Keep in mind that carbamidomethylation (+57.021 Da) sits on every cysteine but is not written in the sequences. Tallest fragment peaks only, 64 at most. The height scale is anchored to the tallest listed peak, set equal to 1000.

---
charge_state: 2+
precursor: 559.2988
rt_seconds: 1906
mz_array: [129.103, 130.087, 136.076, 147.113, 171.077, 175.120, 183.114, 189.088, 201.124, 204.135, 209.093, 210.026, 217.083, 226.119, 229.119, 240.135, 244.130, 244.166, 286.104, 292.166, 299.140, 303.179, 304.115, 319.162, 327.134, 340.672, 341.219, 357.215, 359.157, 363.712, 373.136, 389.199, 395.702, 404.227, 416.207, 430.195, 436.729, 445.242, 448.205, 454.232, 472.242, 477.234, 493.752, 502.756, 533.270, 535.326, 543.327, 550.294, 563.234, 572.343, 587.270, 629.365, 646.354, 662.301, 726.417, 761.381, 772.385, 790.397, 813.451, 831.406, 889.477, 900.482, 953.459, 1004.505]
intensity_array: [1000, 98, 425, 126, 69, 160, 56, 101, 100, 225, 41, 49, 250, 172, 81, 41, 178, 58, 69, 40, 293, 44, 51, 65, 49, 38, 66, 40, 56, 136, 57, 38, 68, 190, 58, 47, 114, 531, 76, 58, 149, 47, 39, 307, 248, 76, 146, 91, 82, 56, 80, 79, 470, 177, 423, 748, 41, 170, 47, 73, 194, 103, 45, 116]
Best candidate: LDKDLETQR
Certainty: 0.99
Other candidates: none close
Mods: none | Elemental formula: C46H80N14O18 | Monoisotopic mass: 1116.5775 Da | Explained intensity: 40% | Cleavages seen: 8 of 8 | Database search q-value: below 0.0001 | From protein: Serine/threonine-protein kinase TAO1 (TAOK1, Q7L7X3) | Position in protein: 496-504 | Taxon: Homo sapiens
Labelled peaks: y1 (175.120); a2 (201.124); b2 (229.119); y2 (303.179); b3 (357.215); int DKD (359.157); y3 (404.227); y7-NH3++ (436.729); y7++ (445.242); b4-H2O (454.232); b4 (472.242); y8-H2O++ (493.752); y8++ (502.756); y4 (533.270); p-H2O++ (550.294); y5 (646.354); y6 (761.381); y7 (889.477); y8 (1004.505)

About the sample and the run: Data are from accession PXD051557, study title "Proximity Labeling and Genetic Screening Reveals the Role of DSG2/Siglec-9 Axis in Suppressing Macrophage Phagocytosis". The sample material stems from Homo sapiens. Sample details: strain: A375 melanoma cell line; material: cells; extract: streptavidin enrichment of biotinylated proteins. Peptides were produced with trypsin as the protease. The instrument in this experiment was Q Exactive; ions were fragmented by HCD.